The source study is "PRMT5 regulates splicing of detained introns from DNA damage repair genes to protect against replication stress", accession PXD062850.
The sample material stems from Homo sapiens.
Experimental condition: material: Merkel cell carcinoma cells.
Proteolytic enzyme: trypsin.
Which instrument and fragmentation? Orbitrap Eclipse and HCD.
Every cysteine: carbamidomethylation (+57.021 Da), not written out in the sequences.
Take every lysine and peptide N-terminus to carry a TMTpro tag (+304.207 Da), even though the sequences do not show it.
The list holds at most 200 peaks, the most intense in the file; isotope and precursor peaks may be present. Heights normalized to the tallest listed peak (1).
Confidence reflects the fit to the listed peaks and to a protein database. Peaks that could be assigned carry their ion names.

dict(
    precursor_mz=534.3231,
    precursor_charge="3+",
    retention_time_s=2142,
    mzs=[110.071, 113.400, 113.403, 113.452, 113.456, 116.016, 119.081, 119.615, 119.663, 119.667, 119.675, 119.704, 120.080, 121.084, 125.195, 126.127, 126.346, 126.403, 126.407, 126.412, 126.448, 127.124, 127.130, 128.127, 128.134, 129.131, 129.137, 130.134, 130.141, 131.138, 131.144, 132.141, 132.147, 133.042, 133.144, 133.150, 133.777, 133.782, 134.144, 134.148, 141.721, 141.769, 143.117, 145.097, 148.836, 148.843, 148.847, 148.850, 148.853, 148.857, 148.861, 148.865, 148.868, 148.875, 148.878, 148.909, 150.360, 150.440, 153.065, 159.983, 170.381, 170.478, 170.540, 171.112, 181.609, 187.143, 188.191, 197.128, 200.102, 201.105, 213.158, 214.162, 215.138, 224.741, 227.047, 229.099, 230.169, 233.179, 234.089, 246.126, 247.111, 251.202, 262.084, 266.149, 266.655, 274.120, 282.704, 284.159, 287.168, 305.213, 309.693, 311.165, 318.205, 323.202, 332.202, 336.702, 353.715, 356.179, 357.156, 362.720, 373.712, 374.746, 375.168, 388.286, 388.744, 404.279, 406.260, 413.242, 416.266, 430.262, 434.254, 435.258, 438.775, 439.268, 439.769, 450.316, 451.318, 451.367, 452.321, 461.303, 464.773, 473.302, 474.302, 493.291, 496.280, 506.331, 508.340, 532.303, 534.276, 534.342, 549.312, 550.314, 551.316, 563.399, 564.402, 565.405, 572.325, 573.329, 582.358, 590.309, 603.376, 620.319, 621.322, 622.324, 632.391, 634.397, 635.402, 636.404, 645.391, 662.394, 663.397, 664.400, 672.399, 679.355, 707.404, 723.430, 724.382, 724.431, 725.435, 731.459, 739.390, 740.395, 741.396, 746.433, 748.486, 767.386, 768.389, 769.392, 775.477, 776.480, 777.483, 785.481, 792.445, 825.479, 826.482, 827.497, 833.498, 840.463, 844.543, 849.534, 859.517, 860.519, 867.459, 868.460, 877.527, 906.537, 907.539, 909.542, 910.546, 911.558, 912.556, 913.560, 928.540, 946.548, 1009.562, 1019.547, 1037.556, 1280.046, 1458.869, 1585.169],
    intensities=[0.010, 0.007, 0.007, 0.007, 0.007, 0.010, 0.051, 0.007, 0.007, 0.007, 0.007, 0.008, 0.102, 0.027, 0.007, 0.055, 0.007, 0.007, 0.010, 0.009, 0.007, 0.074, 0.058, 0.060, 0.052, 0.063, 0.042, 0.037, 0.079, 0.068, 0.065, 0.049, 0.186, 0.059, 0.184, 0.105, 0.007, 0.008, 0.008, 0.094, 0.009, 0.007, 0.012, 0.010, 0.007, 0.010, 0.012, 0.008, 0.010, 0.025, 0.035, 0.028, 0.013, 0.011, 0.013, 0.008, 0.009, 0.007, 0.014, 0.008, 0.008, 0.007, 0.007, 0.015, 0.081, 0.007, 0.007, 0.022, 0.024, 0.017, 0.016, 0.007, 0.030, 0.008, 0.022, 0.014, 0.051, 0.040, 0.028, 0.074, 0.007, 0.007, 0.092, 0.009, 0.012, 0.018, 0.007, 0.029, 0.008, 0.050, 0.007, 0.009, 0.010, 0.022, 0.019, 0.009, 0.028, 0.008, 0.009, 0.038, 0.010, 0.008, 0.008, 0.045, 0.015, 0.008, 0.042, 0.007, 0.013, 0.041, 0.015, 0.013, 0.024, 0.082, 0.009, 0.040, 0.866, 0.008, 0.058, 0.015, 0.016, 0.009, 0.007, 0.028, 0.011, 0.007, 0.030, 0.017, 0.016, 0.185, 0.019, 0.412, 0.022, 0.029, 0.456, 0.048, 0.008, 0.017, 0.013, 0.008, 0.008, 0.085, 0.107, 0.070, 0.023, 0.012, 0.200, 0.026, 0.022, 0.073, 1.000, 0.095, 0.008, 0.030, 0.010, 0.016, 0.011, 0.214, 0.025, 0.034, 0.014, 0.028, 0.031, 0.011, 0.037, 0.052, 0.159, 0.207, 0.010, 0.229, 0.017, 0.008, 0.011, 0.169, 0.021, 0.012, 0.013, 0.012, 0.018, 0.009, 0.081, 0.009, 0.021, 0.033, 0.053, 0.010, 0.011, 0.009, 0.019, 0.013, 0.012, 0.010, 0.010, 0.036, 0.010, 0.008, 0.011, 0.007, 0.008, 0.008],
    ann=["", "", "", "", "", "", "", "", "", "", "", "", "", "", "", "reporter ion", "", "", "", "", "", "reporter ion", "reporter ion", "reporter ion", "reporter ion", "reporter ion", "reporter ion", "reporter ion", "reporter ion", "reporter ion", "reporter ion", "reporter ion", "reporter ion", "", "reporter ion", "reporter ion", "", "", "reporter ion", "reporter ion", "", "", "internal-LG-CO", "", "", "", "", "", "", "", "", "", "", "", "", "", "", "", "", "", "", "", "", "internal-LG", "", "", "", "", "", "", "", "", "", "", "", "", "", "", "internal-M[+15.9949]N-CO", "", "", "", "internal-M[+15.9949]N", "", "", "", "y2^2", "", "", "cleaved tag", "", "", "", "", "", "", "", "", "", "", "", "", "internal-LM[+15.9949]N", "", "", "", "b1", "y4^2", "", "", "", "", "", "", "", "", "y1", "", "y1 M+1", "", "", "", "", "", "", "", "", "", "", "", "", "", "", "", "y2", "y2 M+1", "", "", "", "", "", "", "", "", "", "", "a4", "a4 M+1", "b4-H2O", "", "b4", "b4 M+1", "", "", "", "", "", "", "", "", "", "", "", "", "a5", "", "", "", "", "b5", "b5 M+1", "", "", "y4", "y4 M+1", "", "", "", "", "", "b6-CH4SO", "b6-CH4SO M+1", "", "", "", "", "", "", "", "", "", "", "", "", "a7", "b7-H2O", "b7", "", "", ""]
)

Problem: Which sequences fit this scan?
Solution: TLGSLM[+15.9949]NIK
Assignment confidence: 0.95

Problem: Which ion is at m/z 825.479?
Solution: The peak at m/z 825.479 belongs to y4, i.e. the last 4 residues (MNIK), charge 1+.

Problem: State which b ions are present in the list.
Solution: b1, b4, b5 and b7.

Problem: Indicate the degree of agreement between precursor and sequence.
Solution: Error in ppm: -2.5 (calculated m/z 534.3244).

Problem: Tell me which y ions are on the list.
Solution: y1, y2 and y4.